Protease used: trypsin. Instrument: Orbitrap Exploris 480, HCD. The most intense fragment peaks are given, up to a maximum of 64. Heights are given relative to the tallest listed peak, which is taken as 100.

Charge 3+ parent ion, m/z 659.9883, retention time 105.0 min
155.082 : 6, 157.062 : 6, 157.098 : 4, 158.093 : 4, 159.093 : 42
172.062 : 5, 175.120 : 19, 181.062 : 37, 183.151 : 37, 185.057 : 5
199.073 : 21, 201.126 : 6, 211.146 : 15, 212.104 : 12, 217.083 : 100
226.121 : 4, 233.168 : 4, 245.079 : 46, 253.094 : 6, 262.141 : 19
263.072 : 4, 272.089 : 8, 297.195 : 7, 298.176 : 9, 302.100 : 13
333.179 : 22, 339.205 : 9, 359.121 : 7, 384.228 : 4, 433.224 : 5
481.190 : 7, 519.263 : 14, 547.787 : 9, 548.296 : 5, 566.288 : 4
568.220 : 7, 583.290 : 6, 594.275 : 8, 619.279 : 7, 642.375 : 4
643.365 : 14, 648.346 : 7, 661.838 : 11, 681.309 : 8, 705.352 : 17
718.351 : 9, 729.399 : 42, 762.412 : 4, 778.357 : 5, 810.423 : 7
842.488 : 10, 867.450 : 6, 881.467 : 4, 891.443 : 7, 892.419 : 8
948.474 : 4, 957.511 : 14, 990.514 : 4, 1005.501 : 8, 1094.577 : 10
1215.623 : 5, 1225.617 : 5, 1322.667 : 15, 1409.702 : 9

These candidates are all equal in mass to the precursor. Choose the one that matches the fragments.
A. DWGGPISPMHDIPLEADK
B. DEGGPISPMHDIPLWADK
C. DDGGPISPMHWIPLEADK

The answer is B, DEGGPISPMHDIPLWADK.

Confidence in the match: 99%
Fragment assignments:
155.082 int. GP
159.093 imm(W)
183.151 int. PI-CO
201.126 int. IS
211.146 int. PI
212.104 int. GGP
217.083 a2+
245.079 b2+
253.094 int. HD
262.141 y2+
298.176 int. PIS
302.100 b3+
333.179 y3+
359.121 b4+
481.190 int. PMHD
519.263 y4+
547.787 y9++
583.290 int. PLWAD
594.275 int. PMHDI
661.838 y11++
705.352 y12++
729.399 y6+
810.423 y14++
842.488 y7+
867.450 y16++
957.511 y8+
1094.577 y9+
1225.617 y10+
1322.667 y11+
1409.702 y12+